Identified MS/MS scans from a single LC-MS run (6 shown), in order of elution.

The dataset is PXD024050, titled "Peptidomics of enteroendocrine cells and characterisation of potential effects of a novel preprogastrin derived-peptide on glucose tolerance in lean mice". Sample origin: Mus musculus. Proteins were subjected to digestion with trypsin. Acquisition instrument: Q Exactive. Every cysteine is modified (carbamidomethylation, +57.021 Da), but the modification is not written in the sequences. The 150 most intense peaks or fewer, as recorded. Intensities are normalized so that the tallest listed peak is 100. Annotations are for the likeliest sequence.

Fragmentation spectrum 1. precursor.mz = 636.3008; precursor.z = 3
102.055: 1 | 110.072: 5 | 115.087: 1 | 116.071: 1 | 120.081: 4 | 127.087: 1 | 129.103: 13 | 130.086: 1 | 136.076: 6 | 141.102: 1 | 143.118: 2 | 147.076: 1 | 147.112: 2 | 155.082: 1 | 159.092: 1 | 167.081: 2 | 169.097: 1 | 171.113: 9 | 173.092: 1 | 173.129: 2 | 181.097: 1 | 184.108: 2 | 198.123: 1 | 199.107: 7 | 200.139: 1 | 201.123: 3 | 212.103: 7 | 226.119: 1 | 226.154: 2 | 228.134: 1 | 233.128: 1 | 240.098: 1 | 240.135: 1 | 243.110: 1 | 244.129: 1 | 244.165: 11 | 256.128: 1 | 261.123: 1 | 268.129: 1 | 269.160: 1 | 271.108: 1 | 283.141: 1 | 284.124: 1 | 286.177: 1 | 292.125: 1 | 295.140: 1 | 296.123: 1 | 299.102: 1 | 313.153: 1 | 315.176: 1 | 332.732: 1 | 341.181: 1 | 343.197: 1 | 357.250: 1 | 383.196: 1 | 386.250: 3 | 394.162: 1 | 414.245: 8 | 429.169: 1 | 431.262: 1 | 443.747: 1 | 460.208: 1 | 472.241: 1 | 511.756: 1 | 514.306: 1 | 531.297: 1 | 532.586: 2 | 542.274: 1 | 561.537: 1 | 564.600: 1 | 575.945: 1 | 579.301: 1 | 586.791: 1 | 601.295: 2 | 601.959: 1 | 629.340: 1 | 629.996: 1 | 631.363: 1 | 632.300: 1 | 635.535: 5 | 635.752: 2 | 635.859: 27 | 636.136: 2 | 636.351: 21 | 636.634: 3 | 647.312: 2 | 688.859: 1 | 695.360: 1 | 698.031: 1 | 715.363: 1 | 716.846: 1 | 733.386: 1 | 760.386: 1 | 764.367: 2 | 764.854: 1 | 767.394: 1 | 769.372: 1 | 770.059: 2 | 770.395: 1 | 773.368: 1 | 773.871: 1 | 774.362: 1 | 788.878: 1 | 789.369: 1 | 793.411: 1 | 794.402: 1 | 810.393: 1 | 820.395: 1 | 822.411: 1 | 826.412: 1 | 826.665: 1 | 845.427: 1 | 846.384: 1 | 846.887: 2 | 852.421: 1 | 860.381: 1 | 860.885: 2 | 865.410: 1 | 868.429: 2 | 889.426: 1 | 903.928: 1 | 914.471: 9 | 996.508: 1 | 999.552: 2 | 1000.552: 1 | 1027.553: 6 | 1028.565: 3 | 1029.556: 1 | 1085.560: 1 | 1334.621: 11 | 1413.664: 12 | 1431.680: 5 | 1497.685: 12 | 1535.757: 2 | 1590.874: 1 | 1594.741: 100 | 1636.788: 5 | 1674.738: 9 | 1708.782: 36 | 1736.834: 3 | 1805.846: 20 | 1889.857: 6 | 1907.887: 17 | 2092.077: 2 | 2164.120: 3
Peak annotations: [(394.16, "y3 +PDY"), (647.31, "y5 +PR"), (632.30, "y10^2"), (1334.62, "y11 +A"), (1497.69, "y12 +Y"), (1594.74, "y13 +P"), (1708.78, "y14 +N"), (1805.85, "y15 +P"), (199.11, "b2 +TP"), (313.15, "b3 +N"), (788.88, "y13-H2O^2"), (789.37, "y13-NH3^2"), (846.38, "y14-NH3^2"), (181.10, "b2-H2O"), (295.14, "b3-H2O"), (296.12, "b3-NH3"), (171.11, "a2"), (184.11, "internal PN-CO"), (212.10, "internal PN"), (233.13, "internal PY-CO"), (243.11, "internal NQ"), (261.12, "internal PY"), (136.08, "imm. Y")]
Leading candidate: TPNPYANQRSMPRPDY (very likely, 85%)
Formula: C82H123N25O26S
Theoretical neutral mass: 1905.8792 Da
Error: +0.7 ppm
Termini: one end was not made by the enzyme
Order taken from the database: N7-M11, P12-R13, P14-Y16

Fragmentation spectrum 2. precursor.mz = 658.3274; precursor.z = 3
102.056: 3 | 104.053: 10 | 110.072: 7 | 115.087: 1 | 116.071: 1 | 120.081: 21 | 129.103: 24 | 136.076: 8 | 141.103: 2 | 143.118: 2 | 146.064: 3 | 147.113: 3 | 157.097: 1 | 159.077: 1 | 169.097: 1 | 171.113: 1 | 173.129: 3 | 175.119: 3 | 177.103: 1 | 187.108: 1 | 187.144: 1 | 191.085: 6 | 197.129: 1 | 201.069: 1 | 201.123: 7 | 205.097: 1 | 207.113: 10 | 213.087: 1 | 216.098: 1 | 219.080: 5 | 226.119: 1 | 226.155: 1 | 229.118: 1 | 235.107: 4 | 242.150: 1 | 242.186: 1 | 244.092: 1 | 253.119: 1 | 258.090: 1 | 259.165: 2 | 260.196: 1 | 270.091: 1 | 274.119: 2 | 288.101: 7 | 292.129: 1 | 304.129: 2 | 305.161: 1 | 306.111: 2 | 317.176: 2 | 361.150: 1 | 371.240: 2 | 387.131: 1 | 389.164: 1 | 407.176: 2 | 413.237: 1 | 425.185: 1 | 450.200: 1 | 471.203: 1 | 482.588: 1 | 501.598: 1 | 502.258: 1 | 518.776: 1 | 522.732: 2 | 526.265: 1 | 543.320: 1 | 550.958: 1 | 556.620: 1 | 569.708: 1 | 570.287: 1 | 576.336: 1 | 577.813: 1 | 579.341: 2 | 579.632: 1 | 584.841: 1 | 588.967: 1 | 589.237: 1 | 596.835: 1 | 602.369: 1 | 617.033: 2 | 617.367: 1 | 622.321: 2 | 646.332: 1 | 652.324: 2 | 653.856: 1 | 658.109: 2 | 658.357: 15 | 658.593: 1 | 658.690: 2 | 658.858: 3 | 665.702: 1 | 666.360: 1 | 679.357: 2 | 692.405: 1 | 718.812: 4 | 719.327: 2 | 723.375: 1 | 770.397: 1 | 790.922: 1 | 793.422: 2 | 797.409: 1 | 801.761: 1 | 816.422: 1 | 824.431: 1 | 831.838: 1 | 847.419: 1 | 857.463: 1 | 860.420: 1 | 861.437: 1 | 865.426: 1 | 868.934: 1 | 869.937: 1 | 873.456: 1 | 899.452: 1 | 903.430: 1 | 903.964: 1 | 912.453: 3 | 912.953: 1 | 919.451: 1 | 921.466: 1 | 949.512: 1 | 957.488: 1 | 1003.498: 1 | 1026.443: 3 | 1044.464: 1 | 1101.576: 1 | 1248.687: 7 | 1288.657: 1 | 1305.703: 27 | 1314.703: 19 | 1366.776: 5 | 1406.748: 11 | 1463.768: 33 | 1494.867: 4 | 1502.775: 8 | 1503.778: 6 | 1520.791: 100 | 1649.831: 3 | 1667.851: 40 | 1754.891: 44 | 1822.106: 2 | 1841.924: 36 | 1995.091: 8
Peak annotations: [(175.12, "y1 +R"), (679.36, "y7"), (1248.69, "y13"), (1305.70, "y14 +G"), (1406.75, "y15 +T"), (1463.77, "y16 +G"), (1520.79, "y17 +G"), (1667.85, "y18 +F"), (1754.89, "y19 +S"), (1841.92, "y20 +S"), (921.47, "y20^2"), (219.08, "b2 +MS"), (306.11, "b3 +S"), (305.16, "y2-NH3"), (1502.78, "y17-H2O"), (912.45, "y20-H2O^2"), (201.07, "b2-H2O"), (288.10, "b3-H2O"), (191.09, "a2"), (652.32, "p-H2O^3"), (129.10, "internal GV-CO"), (143.12, "internal IG-CO"), (157.10, "internal GV"), (159.08, "internal GT"), (169.10, "internal SV-H2O"), (171.11, "internal IG"), (177.10, "internal FG-CO"), (187.11, "internal SV"), (205.10, "internal FG"), (207.11, "internal SF-CO"), (216.10, "internal GGT"), (235.11, "internal SF"), (274.12, "internal SFG-H2O"), (292.13, "internal SFG"), (104.05, "imm. M"), (120.08, "imm. F"), (912.95, "y20-H2O^2 13C"), (1503.78, "y17-H2O 13C")]
Leading candidate: MSSFGGTGGGSVRIGSGGVFR (near certain, 99%)
Formula: C83H133N27O27S
Theoretical neutral mass: 1971.9585 Da
Error: +1.0 ppm
Termini: one end was not made by the enzyme
Order taken from the database: G9-I14, G15-F20

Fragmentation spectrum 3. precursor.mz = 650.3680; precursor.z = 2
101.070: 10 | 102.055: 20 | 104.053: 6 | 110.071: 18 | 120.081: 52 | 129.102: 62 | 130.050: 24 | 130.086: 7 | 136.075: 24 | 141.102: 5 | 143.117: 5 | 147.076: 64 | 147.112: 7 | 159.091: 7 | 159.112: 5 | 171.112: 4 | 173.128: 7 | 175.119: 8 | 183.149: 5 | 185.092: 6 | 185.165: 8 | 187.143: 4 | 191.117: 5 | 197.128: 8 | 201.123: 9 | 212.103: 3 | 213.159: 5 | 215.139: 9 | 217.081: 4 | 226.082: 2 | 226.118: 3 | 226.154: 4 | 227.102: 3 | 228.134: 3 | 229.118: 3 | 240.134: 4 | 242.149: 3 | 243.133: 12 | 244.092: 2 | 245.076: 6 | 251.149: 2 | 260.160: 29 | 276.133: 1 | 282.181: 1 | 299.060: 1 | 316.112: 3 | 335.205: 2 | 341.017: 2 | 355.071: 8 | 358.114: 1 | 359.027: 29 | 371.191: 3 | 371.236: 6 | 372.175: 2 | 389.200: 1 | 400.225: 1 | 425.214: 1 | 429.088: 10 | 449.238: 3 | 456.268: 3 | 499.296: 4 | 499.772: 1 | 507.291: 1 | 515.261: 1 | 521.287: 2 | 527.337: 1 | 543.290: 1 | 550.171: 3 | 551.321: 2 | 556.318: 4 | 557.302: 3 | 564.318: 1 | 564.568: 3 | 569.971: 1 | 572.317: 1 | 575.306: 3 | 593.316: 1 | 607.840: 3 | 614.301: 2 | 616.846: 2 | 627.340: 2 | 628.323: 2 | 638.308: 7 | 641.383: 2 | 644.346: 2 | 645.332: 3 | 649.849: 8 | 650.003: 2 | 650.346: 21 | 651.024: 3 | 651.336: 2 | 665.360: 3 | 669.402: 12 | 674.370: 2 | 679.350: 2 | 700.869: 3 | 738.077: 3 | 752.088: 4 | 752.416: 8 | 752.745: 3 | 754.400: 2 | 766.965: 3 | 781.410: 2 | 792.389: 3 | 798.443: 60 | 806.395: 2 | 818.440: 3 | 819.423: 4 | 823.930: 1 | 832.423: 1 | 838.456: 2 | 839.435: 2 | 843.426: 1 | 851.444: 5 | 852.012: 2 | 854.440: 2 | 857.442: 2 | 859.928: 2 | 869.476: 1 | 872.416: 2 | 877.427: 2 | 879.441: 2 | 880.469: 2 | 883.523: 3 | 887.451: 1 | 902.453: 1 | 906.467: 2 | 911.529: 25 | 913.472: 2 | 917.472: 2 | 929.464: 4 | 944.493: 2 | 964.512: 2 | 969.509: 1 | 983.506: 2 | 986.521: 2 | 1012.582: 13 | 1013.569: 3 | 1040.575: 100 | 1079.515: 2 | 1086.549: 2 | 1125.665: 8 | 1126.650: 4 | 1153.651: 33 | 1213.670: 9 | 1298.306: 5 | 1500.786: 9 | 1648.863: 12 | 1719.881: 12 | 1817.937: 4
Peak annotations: [(147.08, "y1 +Q"), (260.16, "y2 +L"), (389.20, "y3 +E"), (371.24, "b3 +RTL"), (499.30, "b4 +Q"), (556.32, "b5 +G"), (669.40, "b6 +L"), (335.21, "b6^2"), (798.44, "b7 +E"), (911.53, "b8 +I"), (456.27, "b8^2"), (1040.58, "b9 +E"), (1153.65, "b10 +L"), (130.05, "y1-NH3"), (242.15, "y2-H2O"), (243.13, "y2-NH3"), (371.19, "y3-H2O"), (372.18, "y3-NH3"), (614.30, "y5-NH3"), (781.41, "b7-NH3"), (1125.67, "a10"), (101.07, "imm. Q"), (102.06, "imm. E")]
Leading candidate: RTLQGLEIELQ (near certain, 99%)
Formula: C56H98N16O19
Theoretical neutral mass: 1298.7194 Da
Error: +1.6 ppm
Termini: one end was not made by the enzyme
Order taken from the database: R1-L3

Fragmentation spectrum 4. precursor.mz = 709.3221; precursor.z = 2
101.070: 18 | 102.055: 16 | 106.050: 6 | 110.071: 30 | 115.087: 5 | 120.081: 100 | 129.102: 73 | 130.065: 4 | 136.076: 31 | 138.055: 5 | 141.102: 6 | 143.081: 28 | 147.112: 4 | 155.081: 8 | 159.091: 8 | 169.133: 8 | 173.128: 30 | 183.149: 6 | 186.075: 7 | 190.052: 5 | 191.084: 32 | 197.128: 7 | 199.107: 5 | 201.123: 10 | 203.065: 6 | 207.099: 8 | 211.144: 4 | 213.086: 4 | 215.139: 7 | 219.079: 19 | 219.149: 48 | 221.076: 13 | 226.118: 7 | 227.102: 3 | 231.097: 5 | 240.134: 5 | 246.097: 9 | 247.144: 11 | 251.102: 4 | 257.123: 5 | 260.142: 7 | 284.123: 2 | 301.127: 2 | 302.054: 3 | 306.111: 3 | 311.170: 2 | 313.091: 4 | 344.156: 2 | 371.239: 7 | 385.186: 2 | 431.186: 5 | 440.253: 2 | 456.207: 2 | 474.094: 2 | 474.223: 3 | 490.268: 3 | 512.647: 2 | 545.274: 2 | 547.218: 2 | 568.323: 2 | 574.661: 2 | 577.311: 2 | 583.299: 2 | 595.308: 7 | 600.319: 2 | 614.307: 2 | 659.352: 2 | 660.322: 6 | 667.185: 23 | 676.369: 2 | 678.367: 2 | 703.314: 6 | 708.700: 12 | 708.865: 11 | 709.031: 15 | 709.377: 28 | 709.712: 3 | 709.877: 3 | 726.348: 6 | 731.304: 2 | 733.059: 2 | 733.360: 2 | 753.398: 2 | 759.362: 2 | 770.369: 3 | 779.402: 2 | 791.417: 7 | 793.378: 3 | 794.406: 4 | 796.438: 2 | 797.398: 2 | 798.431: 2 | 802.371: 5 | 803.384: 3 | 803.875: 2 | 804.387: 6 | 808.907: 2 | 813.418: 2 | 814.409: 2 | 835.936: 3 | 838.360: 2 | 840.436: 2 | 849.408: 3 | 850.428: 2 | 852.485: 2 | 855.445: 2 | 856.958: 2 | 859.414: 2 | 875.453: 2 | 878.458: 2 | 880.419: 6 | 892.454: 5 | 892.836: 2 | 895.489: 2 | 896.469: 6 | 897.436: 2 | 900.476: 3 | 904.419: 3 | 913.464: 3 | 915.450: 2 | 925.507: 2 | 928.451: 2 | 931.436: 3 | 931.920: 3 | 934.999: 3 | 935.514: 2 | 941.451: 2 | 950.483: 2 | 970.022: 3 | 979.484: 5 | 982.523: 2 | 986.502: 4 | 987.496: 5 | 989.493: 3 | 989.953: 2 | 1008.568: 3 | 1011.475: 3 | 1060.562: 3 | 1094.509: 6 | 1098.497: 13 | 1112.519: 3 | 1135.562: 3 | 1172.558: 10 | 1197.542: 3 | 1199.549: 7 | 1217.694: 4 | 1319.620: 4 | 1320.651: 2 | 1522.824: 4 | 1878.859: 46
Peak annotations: [(106.05, "y1 +S"), (221.08, "y2 +D"), (595.31, "y5 +KFV"), (726.35, "y6 +M"), (896.47, "y8 +GL"), (1011.48, "y9 +D"), (1112.52, "y10 +T"), (1199.55, "y11 +S"), (219.08, "b2 +SM"), (306.11, "b3 +S"), (1098.50, "b10"), (1197.54, "b11 +V"), (203.07, "y2-H2O"), (878.46, "y8-H2O"), (1094.51, "y10-H2O"), (191.08, "a2"), (490.27, "internal KFVD"), (120.08, "imm. F")]
Leading candidate: SMSTDGLMKFVDS (very likely, 95%)
Formula: C59H96N14O22S2
Theoretical neutral mass: 1416.6265 Da
Error: +2.2 ppm
Termini: one end was not made by the enzyme
Order taken from the database: S1-M2, G6-L7, K9-F10

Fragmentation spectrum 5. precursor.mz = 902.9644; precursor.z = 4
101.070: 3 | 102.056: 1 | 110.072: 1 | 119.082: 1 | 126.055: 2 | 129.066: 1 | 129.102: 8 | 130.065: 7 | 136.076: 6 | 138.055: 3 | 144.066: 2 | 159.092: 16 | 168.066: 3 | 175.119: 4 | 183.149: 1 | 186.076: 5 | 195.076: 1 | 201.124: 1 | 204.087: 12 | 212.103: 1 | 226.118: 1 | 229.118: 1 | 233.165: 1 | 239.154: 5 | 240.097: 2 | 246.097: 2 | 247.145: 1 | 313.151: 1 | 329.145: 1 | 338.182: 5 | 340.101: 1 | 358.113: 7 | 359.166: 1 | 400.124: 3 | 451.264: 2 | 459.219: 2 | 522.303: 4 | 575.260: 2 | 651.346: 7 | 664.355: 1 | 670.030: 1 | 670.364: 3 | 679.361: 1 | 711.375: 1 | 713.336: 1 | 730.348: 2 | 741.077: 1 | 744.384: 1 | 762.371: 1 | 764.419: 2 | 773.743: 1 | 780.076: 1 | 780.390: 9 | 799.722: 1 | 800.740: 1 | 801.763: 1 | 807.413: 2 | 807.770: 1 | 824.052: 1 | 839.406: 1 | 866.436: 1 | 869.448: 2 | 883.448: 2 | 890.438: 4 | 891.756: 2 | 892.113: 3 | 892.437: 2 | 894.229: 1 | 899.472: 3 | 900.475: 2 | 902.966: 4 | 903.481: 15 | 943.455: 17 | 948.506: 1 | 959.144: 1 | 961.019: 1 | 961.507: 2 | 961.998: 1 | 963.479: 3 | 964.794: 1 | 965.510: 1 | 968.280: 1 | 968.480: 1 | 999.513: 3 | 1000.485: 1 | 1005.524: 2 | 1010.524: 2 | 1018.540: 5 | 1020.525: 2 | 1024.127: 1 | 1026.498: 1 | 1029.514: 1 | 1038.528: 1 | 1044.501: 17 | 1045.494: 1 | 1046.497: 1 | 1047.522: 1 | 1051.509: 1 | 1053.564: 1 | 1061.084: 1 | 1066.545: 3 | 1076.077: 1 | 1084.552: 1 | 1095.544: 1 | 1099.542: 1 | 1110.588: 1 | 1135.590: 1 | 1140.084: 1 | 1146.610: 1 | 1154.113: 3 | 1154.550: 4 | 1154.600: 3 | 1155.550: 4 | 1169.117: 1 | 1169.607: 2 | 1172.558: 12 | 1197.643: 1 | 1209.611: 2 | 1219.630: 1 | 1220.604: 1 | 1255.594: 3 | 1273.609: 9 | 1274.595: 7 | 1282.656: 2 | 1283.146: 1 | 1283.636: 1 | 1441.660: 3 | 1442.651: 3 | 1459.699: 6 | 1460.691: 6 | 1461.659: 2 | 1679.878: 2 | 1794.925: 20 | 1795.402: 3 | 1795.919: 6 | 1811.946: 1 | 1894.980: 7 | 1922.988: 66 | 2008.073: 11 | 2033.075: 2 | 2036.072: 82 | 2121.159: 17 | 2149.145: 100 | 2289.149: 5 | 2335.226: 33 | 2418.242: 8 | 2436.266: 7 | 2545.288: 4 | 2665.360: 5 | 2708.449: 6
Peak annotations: [(175.12, "y1 +R"), (338.18, "y2 +Y"), (451.26, "y3 +L"), (522.30, "y4 +A"), (651.35, "y5 +E"), (780.39, "y6 +E"), (943.46, "y7 +Y"), (1044.50, "y8 +T"), (1172.56, "y9 +Q"), (1273.61, "y10 +T"), (1459.70, "y11 +W"), (730.35, "y11^2"), (359.17, "b3 +DSR"), (1679.88, "b15"), (1794.93, "b16 +D"), (1922.99, "b17 +Q"), (2036.07, "b18 +L"), (1018.54, "b18^2"), (679.36, "b18^3"), (2149.15, "b19 +I"), (2335.23, "b20 +W"), (2436.27, "b21 +T"), (1282.66, "b22^2 +Q"), (2665.36, "b23 +T"), (1029.51, "b26^3 +YEE"), (762.37, "y6-H2O"), (1026.50, "y8-H2O"), (1154.55, "y9-H2O"), (1255.59, "y10-H2O"), (1441.66, "y11-H2O"), (1442.65, "y11-NH3"), (2418.24, "b21-H2O"), (1894.98, "a17"), (2008.07, "a18"), (2121.16, "a19"), (201.12, "internal LS"), (226.12, "internal PQ"), (101.07, "imm. Q"), (102.06, "imm. E"), (136.08, "imm. Y"), (159.09, "imm. W"), (1155.55, "y9-H2O 13C"), (1460.69, "y11 13C"), (1795.92, "b16 13C")]
Leading candidate: DSRPKLPQTLSRGWGDQLIWTQTYEEALYR as its M+1 isotope (near certain, 99%)
Formula: C162H247N45O49
Theoretical neutral mass: 3606.8219 Da
Order taken from the database: D1-R3, P4-G15

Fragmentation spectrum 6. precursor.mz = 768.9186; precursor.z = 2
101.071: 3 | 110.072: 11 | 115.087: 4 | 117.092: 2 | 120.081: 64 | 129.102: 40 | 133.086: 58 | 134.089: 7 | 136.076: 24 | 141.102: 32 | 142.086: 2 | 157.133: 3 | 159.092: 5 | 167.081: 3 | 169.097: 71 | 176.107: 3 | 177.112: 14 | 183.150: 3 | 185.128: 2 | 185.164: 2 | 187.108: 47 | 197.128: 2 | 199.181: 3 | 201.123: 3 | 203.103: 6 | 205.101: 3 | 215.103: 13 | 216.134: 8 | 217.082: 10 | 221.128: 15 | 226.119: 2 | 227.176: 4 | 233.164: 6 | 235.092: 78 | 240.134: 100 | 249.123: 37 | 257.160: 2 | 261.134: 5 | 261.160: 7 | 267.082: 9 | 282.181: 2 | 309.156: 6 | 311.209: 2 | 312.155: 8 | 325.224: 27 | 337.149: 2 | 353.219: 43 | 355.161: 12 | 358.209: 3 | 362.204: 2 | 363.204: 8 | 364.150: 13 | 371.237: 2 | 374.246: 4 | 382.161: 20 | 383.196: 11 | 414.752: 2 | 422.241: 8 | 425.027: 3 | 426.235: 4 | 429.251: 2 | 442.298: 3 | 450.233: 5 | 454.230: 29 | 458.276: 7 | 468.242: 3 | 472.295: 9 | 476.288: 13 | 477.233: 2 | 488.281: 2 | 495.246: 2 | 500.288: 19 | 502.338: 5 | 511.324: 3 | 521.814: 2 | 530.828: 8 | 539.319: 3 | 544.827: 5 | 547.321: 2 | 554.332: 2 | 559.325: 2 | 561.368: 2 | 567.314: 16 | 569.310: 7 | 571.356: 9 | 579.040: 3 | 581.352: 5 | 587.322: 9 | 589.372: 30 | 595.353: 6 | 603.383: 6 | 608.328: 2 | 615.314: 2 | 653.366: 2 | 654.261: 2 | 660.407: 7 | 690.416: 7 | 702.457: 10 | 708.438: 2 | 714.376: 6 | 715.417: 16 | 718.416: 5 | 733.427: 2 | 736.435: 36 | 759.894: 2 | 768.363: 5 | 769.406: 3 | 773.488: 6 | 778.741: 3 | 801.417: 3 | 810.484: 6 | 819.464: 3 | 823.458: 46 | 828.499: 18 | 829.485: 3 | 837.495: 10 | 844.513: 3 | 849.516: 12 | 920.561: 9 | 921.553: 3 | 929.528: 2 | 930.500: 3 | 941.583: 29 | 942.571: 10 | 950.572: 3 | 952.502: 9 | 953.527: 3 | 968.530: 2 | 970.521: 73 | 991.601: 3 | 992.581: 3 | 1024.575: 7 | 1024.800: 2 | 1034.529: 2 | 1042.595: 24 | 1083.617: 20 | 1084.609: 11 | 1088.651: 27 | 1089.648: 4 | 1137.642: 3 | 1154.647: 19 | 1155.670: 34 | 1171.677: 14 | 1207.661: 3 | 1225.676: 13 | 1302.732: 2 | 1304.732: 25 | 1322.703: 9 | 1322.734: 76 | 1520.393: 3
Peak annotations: [(235.09, "y2 +TD"), (382.16, "y3 +F"), (495.25, "y4 +L"), (608.33, "y5 +L"), (736.44, "y6 +K"), (823.46, "y7 +S"), (970.52, "y8 +F"), (1083.62, "y9 +L"), (1154.65, "y10 +A"), (1225.68, "y11 +A"), (1322.73, "y12 +P"), (215.10, "b2 +DV"), (312.16, "b3 +P"), (383.20, "b4 +A"), (454.23, "b5 +A"), (567.31, "b6 +L"), (714.38, "b7 +F"), (801.42, "b8 +S"), (1042.60, "b10 +KL"), (1155.67, "b11 +L"), (1302.73, "b12 +F"), (217.08, "y2-H2O"), (364.15, "y3-H2O"), (477.23, "y4-H2O"), (718.42, "y6-H2O"), (952.50, "y8-H2O"), (569.31, "y10-NH3^2"), (1207.66, "y11-H2O"), (1304.73, "y12-H2O"), (653.37, "y12-NH3^2"), (1024.58, "b10-H2O"), (187.11, "a2"), (426.24, "a5"), (539.32, "a6"), (141.10, "internal PA-CO"), (157.13, "internal AL-CO"), (169.10, "internal PA"), (185.13, "internal AL"), (197.13, "internal VP"), (199.18, "internal LL-CO"), (216.13, "internal SK"), (221.13, "internal FT-CO"), (227.18, "internal LL"), (233.16, "internal LF-CO"), (240.13, "internal PAA"), (249.12, "internal FT"), (261.16, "internal LF"), (353.22, "internal PAAL"), (363.20, "internal FSK"), (374.25, "internal LLF"), (476.29, "internal LFSK"), (500.29, "internal PAALF"), (502.34, "internal KLLF"), (587.32, "internal PAALFS"), (120.08, "imm. F")]
Leading candidate: DVPAALFSKLLFTD (near certain, 99%)
Formula: C73H113N15O21
Theoretical neutral mass: 1535.8235 Da
Error: -0.6 ppm
Termini: one end was not made by the enzyme
Order taken from the database: D1-V2, T13-D14